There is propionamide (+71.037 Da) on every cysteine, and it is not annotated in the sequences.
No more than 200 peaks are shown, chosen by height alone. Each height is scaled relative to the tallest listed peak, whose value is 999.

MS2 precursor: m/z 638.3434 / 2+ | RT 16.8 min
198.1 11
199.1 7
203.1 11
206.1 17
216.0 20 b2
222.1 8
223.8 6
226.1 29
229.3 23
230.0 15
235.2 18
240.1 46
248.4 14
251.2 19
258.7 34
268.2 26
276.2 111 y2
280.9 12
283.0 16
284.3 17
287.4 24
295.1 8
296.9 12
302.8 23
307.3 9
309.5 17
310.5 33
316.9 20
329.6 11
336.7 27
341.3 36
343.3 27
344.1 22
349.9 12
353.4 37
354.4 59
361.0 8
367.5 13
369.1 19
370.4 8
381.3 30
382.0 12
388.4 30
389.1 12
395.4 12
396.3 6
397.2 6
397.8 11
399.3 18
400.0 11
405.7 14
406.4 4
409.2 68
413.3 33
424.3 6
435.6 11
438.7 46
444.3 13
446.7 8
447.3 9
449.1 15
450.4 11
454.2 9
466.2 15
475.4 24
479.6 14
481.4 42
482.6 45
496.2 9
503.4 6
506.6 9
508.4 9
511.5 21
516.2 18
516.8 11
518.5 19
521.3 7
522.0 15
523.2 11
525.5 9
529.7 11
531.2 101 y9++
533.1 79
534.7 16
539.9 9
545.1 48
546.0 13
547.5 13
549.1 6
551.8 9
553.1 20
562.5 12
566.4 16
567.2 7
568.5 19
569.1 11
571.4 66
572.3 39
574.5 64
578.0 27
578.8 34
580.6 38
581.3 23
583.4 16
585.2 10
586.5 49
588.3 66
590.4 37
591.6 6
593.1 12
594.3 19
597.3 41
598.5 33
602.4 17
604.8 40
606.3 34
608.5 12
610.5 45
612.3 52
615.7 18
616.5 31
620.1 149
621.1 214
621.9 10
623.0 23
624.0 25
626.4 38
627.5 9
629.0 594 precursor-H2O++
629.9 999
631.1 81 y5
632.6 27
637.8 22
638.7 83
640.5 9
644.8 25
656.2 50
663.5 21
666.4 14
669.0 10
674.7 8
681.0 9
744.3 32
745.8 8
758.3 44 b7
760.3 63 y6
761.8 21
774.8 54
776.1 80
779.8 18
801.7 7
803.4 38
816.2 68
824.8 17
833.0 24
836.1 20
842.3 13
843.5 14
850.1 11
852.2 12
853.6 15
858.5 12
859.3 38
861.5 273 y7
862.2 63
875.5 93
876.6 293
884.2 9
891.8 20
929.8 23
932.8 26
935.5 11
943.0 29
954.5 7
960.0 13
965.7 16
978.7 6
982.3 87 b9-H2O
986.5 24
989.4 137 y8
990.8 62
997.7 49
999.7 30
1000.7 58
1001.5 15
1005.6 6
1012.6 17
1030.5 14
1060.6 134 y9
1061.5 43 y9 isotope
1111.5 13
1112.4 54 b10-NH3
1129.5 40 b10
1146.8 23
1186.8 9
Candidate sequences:
* NTAKTELLEEK (firm, 99%)
PTMs: none
Molecular formula: C54H94N14O21
Monoisotopic mass: 1274.6718 Da
Precursor error: +0.4 ppm
Bond coverage: 8 of 10
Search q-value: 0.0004
Source protein: V-ATPase E-subunit VatE (CPZ25_004445, A0A4P9CD55)
Neutral mass: 1274.672 Da
Order not shown by the fragments: N1-T2, L8-E9

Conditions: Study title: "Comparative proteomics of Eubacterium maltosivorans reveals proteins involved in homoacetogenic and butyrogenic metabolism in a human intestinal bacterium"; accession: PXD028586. Origin (species): Eubacterium maltosivorans. Cells harvested at late exponential phase; in-stage-tip preparation with DTT reduction, acrylamide alkylation, on-tip trypsin digestion on C18 membranes; nanoLC-MS/MS on an LTQ-Orbitrap XL. Sample details: material: cells; time: late exponential phase. Enzyme: trypsin. MS/MS fragmentation: CID. MS2 resolution: low (0.5 m/z tolerance).